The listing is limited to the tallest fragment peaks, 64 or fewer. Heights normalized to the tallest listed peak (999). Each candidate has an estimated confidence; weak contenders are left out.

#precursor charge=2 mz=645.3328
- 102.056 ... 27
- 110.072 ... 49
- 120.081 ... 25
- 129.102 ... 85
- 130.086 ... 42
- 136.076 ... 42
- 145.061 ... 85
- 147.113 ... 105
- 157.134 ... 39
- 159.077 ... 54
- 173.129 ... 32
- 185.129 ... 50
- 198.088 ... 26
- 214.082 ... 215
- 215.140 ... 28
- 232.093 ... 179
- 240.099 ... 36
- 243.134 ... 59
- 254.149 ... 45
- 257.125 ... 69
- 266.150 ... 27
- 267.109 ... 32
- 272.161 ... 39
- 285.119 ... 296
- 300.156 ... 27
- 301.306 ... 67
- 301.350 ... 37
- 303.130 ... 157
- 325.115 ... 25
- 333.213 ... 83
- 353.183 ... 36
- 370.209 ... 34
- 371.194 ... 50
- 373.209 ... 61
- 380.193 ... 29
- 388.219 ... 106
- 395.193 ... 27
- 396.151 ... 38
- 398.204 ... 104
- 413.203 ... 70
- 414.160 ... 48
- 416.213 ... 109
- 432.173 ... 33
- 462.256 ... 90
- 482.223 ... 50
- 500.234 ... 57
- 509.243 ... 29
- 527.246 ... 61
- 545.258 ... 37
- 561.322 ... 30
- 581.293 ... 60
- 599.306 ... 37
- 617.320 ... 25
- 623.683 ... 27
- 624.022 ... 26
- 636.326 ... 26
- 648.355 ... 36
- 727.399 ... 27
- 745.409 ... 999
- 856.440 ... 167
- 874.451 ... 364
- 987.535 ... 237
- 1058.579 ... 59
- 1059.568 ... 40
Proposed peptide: SGSALEPSVESVK
Confidence: 99%
Mods: none
Formula: C54H92N14O22
Matched intensity: 80%
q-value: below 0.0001
Taxon: Mus musculus
Observed mass: 1288.651 Da
Order taken from the database: S1-G2, S11-V12
Assigned peaks: 102.06 -> imm. E; 129.10 -> y1-18; 130.09 -> y1-17; 145.06 -> b2; 147.11 -> y1; 157.13 -> internal AL-28; 159.08 -> internal SA; 185.13 -> internal AL; 214.08 -> b3-18; 215.14 -> internal LE-28; 232.09 -> b3; 243.13 -> internal LE; 254.15 -> internal SAL-18; 272.16 -> internal SAL; 285.12 -> b4-18; 303.13 -> b4; 333.21 -> y3; 373.21 -> y7(2+); 388.22 -> a5; 398.20 -> b5-18; 413.20 -> internal EPSV; 416.21 -> b5; 462.26 -> y4; 500.23 -> internal PSVES; 527.25 -> b6-18; 545.26 -> b6; 561.32 -> y5; 599.31 -> internal PSVESV; 636.33 -> parent-18(2+); 648.36 -> y6; 727.40 -> y7-18; 745.41 -> y7; 856.44 -> y8-18; 874.45 -> y8; 987.54 -> y9; 1058.58 -> y10

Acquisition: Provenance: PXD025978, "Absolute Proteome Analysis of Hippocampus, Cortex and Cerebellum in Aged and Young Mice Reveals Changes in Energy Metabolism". Sample from Mus musculus. Conditions of this sample: strain: C57BL/10J; extract: SDS lysate, MED FASP LysC and trypsin digest. Proteins were proteolysed with trypsin. Acquisition: HCD on Q Exactive HF.